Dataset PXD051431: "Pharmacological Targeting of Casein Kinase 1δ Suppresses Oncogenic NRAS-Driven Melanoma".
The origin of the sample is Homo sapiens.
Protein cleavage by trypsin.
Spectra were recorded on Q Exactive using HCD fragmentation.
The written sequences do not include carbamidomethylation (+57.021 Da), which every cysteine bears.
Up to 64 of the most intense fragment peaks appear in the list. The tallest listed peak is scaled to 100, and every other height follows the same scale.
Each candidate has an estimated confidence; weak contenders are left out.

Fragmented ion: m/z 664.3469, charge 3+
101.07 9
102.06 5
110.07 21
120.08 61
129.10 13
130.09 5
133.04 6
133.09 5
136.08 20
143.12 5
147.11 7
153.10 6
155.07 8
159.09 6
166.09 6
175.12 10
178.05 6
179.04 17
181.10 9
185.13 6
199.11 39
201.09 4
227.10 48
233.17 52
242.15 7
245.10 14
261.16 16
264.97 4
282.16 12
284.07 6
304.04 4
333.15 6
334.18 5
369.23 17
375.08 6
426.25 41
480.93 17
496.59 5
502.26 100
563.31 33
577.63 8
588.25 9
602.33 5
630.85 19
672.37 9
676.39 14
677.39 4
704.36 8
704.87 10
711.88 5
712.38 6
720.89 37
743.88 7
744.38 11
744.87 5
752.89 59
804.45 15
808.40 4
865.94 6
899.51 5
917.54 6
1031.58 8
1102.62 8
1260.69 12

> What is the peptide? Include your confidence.
FLPEPM[Oxidation]GTANIQLHGPPR
Conf.: confident

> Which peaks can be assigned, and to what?
120.08: imm(F), 752.89: y14(2+), 233.17: a2, 227.10: int. PE, 426.25: y4, 199.11: int. PE-CO, 720.89: y14-CH4SO(2+), 563.31: y5, 110.07: imm(H), 630.85: y12(2+), 369.23: y3, 261.16: b2, 804.45: y7, 676.39: y6, 245.10: int. PM[Oxidation], 282.16: y5(2+), 1260.69: y12, 744.38: y14-NH3(2+), 175.12: y1, 704.87: y13(2+) M+1, 101.07: imm(Q), 588.25: int. PM[Oxidation]GTAN, 672.37: y13-CH4SO(2+), 704.36: y13(2+), 577.63: y16(3+), 1031.58: y9, 1102.62: y10, 743.88: y14-H2O(2+), 242.15: int. IQ, 917.54: y8, 865.94: y16(2+), 602.33: y11(2+), 102.06: imm(E)